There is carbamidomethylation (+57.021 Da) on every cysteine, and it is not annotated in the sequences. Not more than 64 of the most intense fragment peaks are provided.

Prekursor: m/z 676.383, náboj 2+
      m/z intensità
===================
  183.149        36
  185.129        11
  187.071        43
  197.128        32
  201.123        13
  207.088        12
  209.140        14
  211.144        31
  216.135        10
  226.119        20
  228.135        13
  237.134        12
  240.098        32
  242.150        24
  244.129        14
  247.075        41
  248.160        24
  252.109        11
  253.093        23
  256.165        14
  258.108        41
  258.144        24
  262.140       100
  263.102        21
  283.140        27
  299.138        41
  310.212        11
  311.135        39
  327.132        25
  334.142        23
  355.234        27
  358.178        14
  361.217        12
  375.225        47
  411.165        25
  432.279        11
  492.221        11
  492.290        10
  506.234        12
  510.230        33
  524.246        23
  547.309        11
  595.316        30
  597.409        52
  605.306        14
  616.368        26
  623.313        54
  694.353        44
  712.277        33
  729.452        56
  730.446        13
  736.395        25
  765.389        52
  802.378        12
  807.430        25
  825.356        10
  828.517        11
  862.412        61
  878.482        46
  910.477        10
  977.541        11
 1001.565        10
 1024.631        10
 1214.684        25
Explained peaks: 262.14 y2; 375.23 y3; 616.37 y6; 729.45 y7; 828.52 y8; 524.25 b5; 623.31 b6; 736.40 b7; 807.43 b8; 878.48 b9; 977.54 b10; 244.13 y2-H2O; 506.23 b5-H2O; 605.31 b6-H2O; 201.12 a2; 258.14 a3; 595.32 a6; 242.15 internal AAV; 256.17 internal LAA; 355.23 internal VLAA; 411.17 internal N[+0.9840]GTH
Likeliest peptide: LN[+0.9840]GTHVLAAVLDK (likely)
Neutral mass: 1350.751 Da

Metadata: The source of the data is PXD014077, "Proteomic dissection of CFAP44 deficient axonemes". The sample comes from Leishmania mexicana MHOM/GT/2001/U1103. The sample: strain: MHOM/GT/2001/U1103 Cas9 T7; material: flagellar skeletons (axonemes) of promastigotes; genotype: parental (Cas9 T7); extract: detergent- and salt-insoluble flagellar skeleton fraction. Peptides were produced with trypsin as the protease. Peptides were fragmented with HCD and the spectra were recorded on Q Exactive.